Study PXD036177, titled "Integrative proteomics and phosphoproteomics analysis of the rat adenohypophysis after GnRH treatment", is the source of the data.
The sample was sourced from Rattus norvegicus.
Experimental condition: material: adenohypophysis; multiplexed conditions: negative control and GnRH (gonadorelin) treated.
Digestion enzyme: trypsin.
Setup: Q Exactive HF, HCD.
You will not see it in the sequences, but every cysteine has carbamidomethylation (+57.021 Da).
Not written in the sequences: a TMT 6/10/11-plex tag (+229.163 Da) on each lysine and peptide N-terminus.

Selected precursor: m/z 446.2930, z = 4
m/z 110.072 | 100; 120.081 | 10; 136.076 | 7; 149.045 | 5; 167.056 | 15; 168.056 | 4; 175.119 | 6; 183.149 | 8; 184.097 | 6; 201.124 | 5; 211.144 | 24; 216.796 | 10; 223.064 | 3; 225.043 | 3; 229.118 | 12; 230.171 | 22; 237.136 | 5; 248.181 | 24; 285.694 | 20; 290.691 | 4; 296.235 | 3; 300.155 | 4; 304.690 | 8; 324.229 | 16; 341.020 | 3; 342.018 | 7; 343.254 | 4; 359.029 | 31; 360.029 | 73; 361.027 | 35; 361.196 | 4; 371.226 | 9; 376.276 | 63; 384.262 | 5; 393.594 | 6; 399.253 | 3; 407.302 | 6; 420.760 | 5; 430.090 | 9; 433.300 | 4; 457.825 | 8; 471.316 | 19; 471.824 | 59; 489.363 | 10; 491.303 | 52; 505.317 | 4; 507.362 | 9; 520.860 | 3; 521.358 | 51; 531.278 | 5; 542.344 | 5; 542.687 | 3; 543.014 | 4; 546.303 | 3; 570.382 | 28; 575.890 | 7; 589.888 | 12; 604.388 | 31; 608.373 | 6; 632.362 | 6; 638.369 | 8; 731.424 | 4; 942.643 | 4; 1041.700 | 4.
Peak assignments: y1 +K 376.276, y2 +D 491.303, y3 +I 604.388, y4++ +H 371.226, y5++ +V 420.760, b3++ +KIL 407.302, b4 +E 942.643, b4++ 471.824, b5 +V 1041.700, b5++ 521.358, b6++ +H 589.888, b6+++ 393.594, internal EV-CO 201.124, internal EV 229.118, internal VH 237.136, immonium H 110.072, whole tag 230.171
Peptide call: KILEVHIDK
Confidence in the match: almost certain
Next best: none
Mods: only the fixed ones; Matched intensity: 47%; Backbone bonds with an ion: 6 of 8; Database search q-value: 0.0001; Source protein: DnaJ homolog subfamily A member 1 (Dnaja1, P63036); Protein positions: 206-214; Observed mass: 1781.143 Da; Order taken from the database: K1-L3